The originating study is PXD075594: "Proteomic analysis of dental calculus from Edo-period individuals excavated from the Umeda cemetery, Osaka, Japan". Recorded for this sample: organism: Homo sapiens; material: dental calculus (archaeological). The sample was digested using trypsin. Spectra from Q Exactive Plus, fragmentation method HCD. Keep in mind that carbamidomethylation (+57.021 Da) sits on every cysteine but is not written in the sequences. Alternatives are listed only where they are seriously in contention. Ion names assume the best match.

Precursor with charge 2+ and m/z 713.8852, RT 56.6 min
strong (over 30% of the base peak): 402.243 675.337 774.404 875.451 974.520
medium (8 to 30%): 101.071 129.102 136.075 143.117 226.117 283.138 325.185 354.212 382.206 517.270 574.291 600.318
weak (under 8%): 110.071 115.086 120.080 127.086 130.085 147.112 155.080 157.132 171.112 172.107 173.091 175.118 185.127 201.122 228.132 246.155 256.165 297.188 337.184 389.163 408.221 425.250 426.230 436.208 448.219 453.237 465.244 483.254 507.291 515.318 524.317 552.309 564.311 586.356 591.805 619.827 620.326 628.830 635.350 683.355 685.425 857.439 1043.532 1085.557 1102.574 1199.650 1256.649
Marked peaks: y(1) (175.118) | y(2) (246.155) | y(4) (402.243) | y(5) (517.270) | y(6) (574.291) | y(7) (675.337) | y(8) (774.404) | y(9) (875.451) | y(10) (974.520) | y(11) (1102.574) | y(12)^2 (600.318) | y(13) (1256.649) | y(13)^2 (628.830) | b(2) (171.112) | b(3) (228.132) | b(4) (325.185) | b(6) (552.309) | y(9)-H2O (857.439) | y(11)-NH3 (1085.557) | y(12)-NH3^2 (591.805) | y(13)-H2O^2 (619.827) | b(7)-H2O (635.350) | a(2) (143.117) | a(4) (297.188) | a(6) (524.317) | internal GP-CO (127.086) | internal GP (155.080) | internal VT (201.122) | internal PQ (226.117) | internal GPQ (283.138) | internal VGPQ (382.206) | internal PQVT (426.230) | imm(Q) (101.071) | y(13)-H2O^2+i (620.326)
Proposed peptide: AVGPQVTVTGDGVAR (confident)
PTMs: none; Elemental formula: C60H103N19O21; Calculated mass: 1425.7576 Da; Explained intensity: 77%; Backbone bonds with an ion: 12 of 14; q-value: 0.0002
Another precursor seems to contribute: ALAEDGDAVAPAISK (2+, m/z 714.37): y(1) (147.112) | b(2) (185.127) | b(3) (256.165) | y(5) (515.318) | y(6) (586.356) | y(11) (1043.532)